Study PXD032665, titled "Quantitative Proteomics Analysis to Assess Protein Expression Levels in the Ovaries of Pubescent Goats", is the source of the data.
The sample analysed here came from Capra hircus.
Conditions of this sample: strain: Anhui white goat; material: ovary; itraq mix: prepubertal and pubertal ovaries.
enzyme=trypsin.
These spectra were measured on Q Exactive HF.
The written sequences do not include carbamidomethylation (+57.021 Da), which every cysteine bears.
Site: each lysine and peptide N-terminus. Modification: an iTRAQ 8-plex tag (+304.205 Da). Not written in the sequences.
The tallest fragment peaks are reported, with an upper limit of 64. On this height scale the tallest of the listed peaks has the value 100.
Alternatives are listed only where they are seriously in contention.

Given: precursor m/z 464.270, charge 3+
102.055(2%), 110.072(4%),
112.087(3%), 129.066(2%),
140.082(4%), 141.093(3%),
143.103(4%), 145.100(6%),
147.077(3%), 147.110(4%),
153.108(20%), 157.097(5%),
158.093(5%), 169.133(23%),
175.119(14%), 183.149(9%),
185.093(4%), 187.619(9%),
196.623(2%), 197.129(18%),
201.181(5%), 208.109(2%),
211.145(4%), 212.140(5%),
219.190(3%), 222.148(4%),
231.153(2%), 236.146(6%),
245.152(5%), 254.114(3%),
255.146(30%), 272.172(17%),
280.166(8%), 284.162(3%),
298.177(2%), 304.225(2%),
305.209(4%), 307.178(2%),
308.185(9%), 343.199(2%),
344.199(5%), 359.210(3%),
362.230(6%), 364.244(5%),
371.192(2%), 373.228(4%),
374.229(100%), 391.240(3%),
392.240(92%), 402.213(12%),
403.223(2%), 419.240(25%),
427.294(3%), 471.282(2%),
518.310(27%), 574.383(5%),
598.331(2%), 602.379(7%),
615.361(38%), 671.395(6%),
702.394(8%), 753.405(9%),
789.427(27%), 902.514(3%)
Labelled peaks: y1 +R 175.119 | y2 +P 272.172 | y3 +F 419.240 | y4 +V 518.310 | y5 +P 615.361 | y5(2+) 308.185 | y6 +S 702.394 | y7 +S 789.427 | y8 +L 902.514 | b3 +SPL 602.379 | y1-17 158.093 | y2-17 255.146 | y3-17 402.213 | y5-17 598.331 | a3 574.383 | int. SP-28 157.097 | int. PV-28 169.133 | int. PL-28 183.149 | int. SP 185.093 | int. PV 197.129 | int. PL 211.145 | int. PLS-18 280.166 | int. SPV 284.162 | int. PLS 298.177 | int. PVF 344.199 | int. SSPV 371.192 | Imm-R-17 112.087
Top candidate: SPLSSPVFPR, almost certain
Mods: only the fixed ones
Molecular formula: C57[13C]7H103N16[15N]O17
Intensity explained: 48%
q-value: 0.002
Cleavage: one end was not made by the enzyme